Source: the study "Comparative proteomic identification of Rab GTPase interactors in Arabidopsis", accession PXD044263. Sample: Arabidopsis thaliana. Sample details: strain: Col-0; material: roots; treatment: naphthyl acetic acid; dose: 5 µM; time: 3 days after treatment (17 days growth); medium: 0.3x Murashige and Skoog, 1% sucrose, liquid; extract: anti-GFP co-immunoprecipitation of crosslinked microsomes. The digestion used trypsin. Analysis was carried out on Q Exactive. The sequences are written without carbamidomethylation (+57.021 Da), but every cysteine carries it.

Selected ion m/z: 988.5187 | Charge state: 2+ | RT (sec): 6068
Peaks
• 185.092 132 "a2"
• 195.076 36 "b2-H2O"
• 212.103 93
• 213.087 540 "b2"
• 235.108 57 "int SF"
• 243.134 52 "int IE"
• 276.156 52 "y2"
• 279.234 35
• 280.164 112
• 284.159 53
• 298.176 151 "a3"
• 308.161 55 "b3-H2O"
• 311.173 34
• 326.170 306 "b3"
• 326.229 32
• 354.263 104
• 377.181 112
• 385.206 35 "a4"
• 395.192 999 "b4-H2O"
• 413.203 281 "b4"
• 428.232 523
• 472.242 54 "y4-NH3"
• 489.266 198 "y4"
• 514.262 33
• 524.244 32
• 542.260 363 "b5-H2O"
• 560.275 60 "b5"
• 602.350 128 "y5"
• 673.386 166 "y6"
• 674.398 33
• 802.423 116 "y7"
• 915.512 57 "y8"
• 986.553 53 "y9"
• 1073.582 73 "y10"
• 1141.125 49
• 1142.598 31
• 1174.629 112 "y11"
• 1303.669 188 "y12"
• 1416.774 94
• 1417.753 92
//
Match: (+26)-EGLSFIETSALEALNVEK
Reliability: very likely
Calculated mass: 1975.0150 Da
Mass error: +4.0 ppm
Matched intensity: 74%
Backbone bonds with an ion: 14 of 17
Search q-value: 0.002
Observed mass: 1975.023 Da
Residues whose order the peaks leave open: E1-G2, N15-V16, E17-K18